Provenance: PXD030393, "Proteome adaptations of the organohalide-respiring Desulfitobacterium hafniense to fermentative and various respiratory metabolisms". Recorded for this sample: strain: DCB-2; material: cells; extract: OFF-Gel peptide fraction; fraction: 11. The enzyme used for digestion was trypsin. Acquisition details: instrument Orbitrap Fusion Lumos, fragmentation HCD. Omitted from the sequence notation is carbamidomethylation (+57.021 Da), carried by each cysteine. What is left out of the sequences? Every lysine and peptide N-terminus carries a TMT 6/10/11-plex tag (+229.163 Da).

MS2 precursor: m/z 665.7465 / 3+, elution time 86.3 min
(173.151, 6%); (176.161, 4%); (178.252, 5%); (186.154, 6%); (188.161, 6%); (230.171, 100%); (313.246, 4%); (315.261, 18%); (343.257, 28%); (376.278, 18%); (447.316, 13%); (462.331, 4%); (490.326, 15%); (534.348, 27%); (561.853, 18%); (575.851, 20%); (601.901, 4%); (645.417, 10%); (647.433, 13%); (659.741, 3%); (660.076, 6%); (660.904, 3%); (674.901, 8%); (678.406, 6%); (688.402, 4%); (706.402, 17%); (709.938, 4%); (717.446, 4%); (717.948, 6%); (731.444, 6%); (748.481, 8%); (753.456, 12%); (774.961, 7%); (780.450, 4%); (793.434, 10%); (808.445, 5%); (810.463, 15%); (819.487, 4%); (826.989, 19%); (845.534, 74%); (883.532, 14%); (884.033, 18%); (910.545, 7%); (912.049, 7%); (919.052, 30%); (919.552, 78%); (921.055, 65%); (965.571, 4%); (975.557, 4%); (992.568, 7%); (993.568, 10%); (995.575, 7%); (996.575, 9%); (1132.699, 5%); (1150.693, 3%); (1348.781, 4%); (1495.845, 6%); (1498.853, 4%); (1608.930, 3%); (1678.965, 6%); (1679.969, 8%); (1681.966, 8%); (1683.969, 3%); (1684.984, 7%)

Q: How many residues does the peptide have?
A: It contains 12 residues.

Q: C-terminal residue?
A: Lysine, K.

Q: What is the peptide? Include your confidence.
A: LFSESKPTLSAK - secure, 99%

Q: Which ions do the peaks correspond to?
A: [(230.171, "whole tag"), (315.261, "a1"), (343.257, "b1"), (376.278, "y1"), (447.316, "y2"), (462.331, "a2"), (490.326, "b2"), (534.348, "y3"), (575.851, "b6++"), (601.901, "y7++"), (645.417, "y8++"), (647.433, "y4"), (659.741, "parent-H2O+++"), (660.076, "parent-NH3+++"), (674.901, "b8++"), (678.406, "a4"), (706.402, "b4"), (709.938, "y9++"), (731.444, "b9++"), (748.481, "y5"), (753.456, "y10++"), (774.961, "b10++"), (793.434, "b5"), (826.989, "y11++"), (845.534, "y6"), (1150.693, "b6")]

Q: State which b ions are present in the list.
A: b1, b2, b4, b5, b6, b8, b9 and b10.

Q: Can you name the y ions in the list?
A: y1, y2, y3, y4, y5, y6, y7, y8, y9, y10 and y11.

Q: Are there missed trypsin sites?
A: No.

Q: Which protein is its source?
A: Formamidopyrimidine-DNA glycosylase (Dhaf_0761, B8FW39), residues 149 to 160.